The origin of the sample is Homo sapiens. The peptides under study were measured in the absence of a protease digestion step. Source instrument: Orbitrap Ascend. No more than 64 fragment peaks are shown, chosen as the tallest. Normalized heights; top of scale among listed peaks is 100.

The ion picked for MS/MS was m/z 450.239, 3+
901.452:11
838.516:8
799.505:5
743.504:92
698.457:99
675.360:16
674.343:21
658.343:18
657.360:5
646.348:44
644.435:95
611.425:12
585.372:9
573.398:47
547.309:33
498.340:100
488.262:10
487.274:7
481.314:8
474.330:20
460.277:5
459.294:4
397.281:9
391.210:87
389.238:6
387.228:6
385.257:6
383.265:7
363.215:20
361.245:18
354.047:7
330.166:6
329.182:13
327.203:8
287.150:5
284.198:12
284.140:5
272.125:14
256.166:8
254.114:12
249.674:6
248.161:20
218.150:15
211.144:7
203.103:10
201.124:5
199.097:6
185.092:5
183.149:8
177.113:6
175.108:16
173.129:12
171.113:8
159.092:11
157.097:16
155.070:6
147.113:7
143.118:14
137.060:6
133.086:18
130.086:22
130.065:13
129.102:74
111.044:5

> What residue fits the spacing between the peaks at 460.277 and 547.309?
Gap 87.032: serine (S), residue mass 87.032.

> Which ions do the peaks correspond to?
| m/z | ion |
|---|---|
| 129.102 | y1-H2O |
| 130.086 | y1-NH3 |
| 147.113 | y1 |
| 159.092 | Imm-W |
| 201.124 | y2-NH3 |
| 218.150 | y2 |
| 329.182 | y3-H2O |
| 330.166 | y3-NH3 |
| 363.215 | a3 |
| 391.210 | b3 |
| 460.277 | y4 |
| 488.262 | b4 |
| 547.309 | y5 |
| 646.348 | a5 |
| 657.360 | y6-H2O |
| 658.343 | y6-NH3 |
| 674.343 | b5 |

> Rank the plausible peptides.
RSFPWQSLEAK, probability 0.99
Another precursor seems to contribute: GVVAVLLTK, charge 2, m/z 450.30; its peaks: b2 157.097, y2 248.161, b3 256.166, b4 327.203, y3 361.245, y4 474.330, y5 573.398, y6 644.435, y7 743.504